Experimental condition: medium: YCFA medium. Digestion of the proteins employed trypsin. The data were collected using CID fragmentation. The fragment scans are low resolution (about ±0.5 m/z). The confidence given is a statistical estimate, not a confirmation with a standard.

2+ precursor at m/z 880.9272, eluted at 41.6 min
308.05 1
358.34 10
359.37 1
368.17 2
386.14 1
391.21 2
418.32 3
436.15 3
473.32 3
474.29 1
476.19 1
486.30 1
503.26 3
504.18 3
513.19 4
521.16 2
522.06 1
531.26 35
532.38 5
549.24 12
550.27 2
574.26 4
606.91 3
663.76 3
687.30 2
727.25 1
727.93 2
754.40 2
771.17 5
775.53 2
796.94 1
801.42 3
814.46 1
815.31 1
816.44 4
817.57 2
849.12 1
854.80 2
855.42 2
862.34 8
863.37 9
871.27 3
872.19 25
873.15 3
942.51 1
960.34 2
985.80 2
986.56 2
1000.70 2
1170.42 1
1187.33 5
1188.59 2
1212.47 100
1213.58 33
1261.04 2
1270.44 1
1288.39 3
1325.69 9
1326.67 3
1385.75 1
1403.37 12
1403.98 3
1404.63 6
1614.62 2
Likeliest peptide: YGSGALPENANITDPNK
Probability correct: 0.99
Lower-ranked matches: none found
Mods: none | Calculated mass: 1759.8377 Da | Explained intensity: 70% | Taxon: Butyrivibrio fibrisolvens | Measured neutral mass: 1759.840 Da
Peak assignments:
* 1212.47 = y11
* 531.26 = b6-H2O
* 1213.58 = y11 iso1
* 549.24 = b6
* 1403.37 = b14
* 358.34 = y3
* 1325.69 = y12
* 532.38 = b6-H2O iso1
* 771.17 = y15++
* 1187.33 = b12
* 574.26 = y5
* 606.91 = y11++
* 1288.39 = b13
* 871.27 = b9-H2O
* 418.32 = b5-H2O
* 436.15 = b5
* 473.32 = y4
* 1326.67 = y12 iso1
* 801.42 = y7
* 521.16 = a6
* 960.34 = b10
* 775.53 = b8
* 687.30 = y6
* 550.27 = b6 iso1
* 359.37 = y3 iso1